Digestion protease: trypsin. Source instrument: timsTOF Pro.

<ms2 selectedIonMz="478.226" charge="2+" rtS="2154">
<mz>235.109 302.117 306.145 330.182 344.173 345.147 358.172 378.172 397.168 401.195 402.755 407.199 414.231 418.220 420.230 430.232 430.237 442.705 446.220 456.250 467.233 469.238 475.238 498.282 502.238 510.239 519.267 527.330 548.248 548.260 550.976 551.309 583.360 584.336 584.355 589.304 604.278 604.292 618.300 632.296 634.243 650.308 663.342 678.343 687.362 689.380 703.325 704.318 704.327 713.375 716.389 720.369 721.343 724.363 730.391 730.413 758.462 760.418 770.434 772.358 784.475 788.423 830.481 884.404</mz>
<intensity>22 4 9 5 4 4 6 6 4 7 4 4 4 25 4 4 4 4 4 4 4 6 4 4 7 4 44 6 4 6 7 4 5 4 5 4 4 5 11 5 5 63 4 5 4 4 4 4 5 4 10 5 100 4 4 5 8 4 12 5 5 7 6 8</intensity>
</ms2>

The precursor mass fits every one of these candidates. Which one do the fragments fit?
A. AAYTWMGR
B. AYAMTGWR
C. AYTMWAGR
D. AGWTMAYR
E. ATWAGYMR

Chosen: B (AYAMTGWR). Matched fragment ions of the b and y series: 5 for A, 8 for B, 4 for C, 2 for D and 2 for E.

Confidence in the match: 0.99
Peak assignments:
- 235.109: b2
- 306.145: b3
- 344.173: y2-NH3
- 401.195: y3-NH3
- 418.220: y3
- 442.705: y7++
- 502.238: y4-NH3
- 519.267: y4
- 632.296: y5-H2O
- 650.308: y5
- 704.318: y6-NH3
- 721.343: y6
- 884.404: y7